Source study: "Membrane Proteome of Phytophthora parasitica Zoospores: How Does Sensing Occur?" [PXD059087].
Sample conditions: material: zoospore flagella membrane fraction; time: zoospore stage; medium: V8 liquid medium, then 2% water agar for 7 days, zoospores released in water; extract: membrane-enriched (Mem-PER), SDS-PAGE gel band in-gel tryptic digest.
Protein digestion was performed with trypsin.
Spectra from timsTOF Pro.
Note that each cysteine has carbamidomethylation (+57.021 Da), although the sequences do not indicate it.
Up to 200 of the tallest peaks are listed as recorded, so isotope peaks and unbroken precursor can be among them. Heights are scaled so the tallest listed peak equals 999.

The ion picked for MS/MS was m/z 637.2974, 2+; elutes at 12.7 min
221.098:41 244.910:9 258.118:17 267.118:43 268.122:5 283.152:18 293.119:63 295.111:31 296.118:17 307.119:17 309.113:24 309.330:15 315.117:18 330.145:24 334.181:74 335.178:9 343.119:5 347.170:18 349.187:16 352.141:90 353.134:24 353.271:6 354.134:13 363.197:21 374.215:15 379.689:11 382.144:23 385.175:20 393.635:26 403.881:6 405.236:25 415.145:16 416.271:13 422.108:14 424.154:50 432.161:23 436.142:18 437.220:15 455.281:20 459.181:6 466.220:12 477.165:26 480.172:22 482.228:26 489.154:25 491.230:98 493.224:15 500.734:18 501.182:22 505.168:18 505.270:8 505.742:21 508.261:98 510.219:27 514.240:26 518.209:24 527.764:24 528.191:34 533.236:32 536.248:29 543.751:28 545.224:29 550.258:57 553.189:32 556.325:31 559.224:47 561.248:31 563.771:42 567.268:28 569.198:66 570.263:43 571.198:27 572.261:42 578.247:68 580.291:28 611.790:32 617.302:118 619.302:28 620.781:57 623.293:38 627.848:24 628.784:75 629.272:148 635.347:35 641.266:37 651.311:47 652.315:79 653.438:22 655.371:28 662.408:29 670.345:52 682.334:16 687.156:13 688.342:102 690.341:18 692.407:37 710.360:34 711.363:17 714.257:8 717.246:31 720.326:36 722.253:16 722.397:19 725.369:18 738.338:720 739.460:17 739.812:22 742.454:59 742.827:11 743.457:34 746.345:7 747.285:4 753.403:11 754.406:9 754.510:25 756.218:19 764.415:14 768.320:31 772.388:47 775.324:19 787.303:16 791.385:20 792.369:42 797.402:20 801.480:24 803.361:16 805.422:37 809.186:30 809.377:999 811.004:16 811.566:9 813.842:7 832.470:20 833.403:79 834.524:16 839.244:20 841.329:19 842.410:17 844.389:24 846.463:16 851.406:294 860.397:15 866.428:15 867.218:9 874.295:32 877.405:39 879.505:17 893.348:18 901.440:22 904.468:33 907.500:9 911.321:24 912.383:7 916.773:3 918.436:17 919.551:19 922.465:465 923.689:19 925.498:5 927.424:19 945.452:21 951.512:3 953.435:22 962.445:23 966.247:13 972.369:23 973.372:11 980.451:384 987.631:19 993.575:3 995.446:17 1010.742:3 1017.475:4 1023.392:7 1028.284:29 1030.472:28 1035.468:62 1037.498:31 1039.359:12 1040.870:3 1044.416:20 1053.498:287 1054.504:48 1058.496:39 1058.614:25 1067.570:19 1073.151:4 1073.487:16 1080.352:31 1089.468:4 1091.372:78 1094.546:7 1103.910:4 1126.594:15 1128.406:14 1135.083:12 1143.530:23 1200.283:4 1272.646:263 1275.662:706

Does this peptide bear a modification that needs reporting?
Nope.

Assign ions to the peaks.
y3 +SSR = 349.187, y5 +NS = 550.258, y6 +T = 651.311, y7 +S = 738.338, y8 +A = 809.377, y9 +L = 922.465, y10 +M = 1053.498, b5 = 536.248, b6 +S = 623.293, y5-NH3 = 533.236, y7-H2O = 720.326, a5 = 508.261, p-NH3++ = 628.784, y10 M+1 = 1054.504

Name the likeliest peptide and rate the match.
GYMLASTNSSSR
Probability correct: 99%